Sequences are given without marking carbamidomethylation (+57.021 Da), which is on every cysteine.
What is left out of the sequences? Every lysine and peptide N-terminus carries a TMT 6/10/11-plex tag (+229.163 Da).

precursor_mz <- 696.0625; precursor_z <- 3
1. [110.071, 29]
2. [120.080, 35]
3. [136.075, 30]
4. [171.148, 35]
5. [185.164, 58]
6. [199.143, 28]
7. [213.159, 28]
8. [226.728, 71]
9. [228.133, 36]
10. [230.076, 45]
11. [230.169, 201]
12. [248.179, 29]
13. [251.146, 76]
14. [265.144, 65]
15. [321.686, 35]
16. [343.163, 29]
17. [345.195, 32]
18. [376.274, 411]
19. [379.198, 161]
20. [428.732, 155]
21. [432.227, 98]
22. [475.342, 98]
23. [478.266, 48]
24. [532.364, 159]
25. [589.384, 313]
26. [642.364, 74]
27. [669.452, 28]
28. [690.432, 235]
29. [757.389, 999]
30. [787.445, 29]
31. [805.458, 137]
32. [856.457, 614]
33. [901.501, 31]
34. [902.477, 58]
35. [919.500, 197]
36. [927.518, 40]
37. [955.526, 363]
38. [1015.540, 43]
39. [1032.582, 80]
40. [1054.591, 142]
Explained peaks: y1 +K at 376.27, y2 +V at 475.34, y3 +G at 532.36, y4 +G at 589.38, y5 +T at 690.43, y6 +D at 805.46, y7 +N at 919.50, y8 +I at 1032.58, b1 +D at 345.20, b2 +S at 432.23, b4 +PL at 642.36, b5 +D at 757.39, b6 +V at 856.46, b7 +V at 955.53, b8 +V at 1054.59, y6-H2O at 787.45, y7-NH3 at 902.48, a7 at 927.52, internal-VV-CO at 171.15, internal-VI-CO at 185.16, internal-VV at 199.14, internal-VI at 213.16, internal-IN at 228.13, internal-ND at 230.08, internal-IND at 343.16, intact tag at 230.17
First choice: DSPLDVVVINDTGGVK
Estimated confidence: very strong, 99%
Alternative assignments: nothing close
Modified residues: only the fixed ones
Formula: C86[13C]8H158N20[15N]2O30
Calculated monoisotopic mass: 2085.1723 Da
Precursor error: -3.2 ppm
Matched intensity: 84%
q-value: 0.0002

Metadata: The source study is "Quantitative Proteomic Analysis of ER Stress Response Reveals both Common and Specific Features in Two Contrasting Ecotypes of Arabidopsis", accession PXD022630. The biological source of the sample is Arabidopsis thaliana. Whole 9-day-old seedlings treated 12 h with 5 µg/mL tunicamycin or untreated; urea lysis, TCA precipitation, trypsin digestion, TMT labelling, high-pH reverse-phase fractionation, nanoLC-MS/MS on Q Exactive Plus. Experimental condition: material: whole seedlings. Proteins were subjected to digestion with trypsin. Which fragmentation method? HCD.